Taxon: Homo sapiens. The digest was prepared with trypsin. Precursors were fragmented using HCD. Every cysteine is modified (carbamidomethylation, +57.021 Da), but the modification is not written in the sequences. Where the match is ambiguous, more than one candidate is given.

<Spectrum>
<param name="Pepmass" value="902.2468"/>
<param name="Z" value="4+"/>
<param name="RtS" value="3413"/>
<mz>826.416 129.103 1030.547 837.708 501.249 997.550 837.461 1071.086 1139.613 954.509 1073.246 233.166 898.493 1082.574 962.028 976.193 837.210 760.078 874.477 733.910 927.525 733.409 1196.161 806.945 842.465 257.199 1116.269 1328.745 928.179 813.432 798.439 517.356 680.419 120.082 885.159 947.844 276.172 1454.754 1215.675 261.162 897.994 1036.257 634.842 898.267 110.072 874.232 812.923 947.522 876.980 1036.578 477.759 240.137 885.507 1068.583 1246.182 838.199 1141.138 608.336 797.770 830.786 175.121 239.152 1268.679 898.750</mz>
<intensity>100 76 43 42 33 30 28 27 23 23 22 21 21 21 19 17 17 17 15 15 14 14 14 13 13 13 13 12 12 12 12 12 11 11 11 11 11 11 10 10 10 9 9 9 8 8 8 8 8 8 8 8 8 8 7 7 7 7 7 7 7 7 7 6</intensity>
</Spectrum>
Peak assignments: 175.12 y1 +R, 501.25 y3 +YY, 826.42 y6 +PLD, 954.51 y7 +K, 477.76 y7^2, 1082.57 y8 +Q, 1268.68 y10 +SV, 634.84 y10^2, 1454.75 y12 +GE, 812.92 y14^2 +AV, 876.98 y15^2 +K, 962.03 y17^2 +GL, 997.55 y18^2 +A, 1071.09 y19^2 +F, 1139.61 y20^2 +H, 760.08 y20^3, 1196.16 y21^2 +I, 797.77 y21^3, 830.79 y22^3 +V, 976.19 y26^3, 1030.55 y27^3 +Y, 1073.25 y28^3 +K, 837.21 y29^4 +K, 261.16 b2 +LF, 517.36 b4 +KK, 680.42 b5 +Y, 1215.68 b10, 608.34 b10^2, 1328.75 b11 +I, 733.41 b12^2 +H, 806.95 b13^2 +F, 842.47 b14^2 +A, 927.53 b16^2 +GL, 798.44 b13-NH3^2, 233.17 a2, 897.99 p-NH3^4, 257.20 int. KK, 276.17 int. FK, 110.07 immonium H, 120.08 immonium F, 733.91 b12^2 isotope, 813.43 y14^2 isotope, 837.46 y29^4 isotope, 837.71 y29^4 2nd isotope
Proposed peptide: LFKKYSFMAVIHFAGLKAVGESVQKPLDYYR
Match confidence: near certain
Molecular formula: C172H261N41O42S
Theoretical neutral mass: 3604.9269 Da
Precursor error: +8.7 ppm
Share of listed intensity explained: 75%
Bond coverage: 19 of 30
Precursor neutral mass: 3604.958 Da
Order taken from the database: L1-F2, S6-A9, G15-L16, A18-V19, G20-E21, S22-V23, P26-D28